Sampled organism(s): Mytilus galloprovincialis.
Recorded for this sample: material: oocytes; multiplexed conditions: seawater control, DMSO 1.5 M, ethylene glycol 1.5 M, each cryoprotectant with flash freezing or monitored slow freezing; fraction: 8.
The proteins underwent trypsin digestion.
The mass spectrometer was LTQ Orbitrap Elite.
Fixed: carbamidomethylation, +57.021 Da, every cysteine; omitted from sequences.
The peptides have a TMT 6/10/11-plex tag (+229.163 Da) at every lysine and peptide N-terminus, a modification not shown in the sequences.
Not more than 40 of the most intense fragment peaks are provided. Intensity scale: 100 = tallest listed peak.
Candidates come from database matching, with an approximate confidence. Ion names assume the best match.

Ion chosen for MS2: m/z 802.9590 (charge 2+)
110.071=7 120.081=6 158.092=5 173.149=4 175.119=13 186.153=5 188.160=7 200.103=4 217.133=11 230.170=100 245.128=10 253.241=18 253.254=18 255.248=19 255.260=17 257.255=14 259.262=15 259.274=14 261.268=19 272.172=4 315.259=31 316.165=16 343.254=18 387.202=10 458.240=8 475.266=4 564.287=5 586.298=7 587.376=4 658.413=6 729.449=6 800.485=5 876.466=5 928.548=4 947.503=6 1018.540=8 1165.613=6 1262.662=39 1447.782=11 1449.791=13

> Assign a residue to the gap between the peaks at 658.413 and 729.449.
gap=71.036; residue=alanine (A); residue mass=71.037

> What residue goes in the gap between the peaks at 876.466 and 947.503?
A gap of 71.037 fits alanine (A), residue mass 71.037.

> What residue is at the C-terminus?
R, arginine.

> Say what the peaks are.
imm F 120.08; y1-17 158.09; y1 175.12; whole tag 230.17; a1 315.26; internal PFA 316.17; b1 343.25; internal PFAA 387.20; internal PFAAA 458.24; y5 564.29; internal PFAAAQ 586.30; b3 587.38; b4 658.41; b5 729.45; b6 800.49; y8 876.47; b7 928.55; y9 947.50; y10 1018.54; y11 1165.61; y12 1262.66

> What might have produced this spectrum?
LPFAAAQIGNAFR
Match probability: 0.99

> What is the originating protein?
Glycine--tRNA ligase (MGAL_10B063688, A0A8B6D126), residues 321 to 333.